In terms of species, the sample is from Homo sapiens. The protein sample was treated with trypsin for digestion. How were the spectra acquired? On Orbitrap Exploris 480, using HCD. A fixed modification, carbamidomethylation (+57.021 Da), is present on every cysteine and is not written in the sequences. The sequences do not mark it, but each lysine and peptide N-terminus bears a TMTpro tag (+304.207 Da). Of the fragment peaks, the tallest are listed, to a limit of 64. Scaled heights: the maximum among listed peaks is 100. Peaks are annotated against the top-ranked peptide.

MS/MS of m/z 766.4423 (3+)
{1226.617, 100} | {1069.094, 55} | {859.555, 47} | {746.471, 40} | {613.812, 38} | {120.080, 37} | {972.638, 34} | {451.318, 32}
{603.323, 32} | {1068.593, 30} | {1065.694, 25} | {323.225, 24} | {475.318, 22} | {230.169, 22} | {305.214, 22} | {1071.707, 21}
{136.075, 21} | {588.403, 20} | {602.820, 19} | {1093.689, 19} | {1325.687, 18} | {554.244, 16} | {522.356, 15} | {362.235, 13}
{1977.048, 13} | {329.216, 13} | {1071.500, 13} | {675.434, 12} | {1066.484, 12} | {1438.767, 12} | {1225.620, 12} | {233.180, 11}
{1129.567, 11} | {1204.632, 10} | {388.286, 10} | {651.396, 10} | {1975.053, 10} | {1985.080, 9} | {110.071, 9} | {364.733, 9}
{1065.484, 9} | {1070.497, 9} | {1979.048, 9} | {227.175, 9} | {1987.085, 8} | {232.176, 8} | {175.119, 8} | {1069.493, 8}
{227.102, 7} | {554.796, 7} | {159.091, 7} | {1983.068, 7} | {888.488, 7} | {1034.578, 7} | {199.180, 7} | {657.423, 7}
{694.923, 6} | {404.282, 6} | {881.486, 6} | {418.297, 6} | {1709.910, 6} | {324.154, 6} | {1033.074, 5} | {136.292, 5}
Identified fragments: 451.318 y1, 522.356 y2, 651.396 y3, 881.486 y5, 1129.567 y7, 1226.617 y8, 613.812 y8^2+, 1325.687 y9, 1438.767 y10, 1709.910 y13, 362.235 b1, 475.318 b2, 588.403 b3, 675.434 b4, 746.471 b5, 859.555 b6, 972.638 b7, 1071.707 b8, 657.423 b4-H2O, 199.180 internal II-CO, 227.175 internal II, 305.214 tag ion
Call: GIISALLVPPETEEAK, carrying a sodium ion in place of a proton (+21.982 Da) at an undetermined site, good, 90%
Taxon: Homo sapiens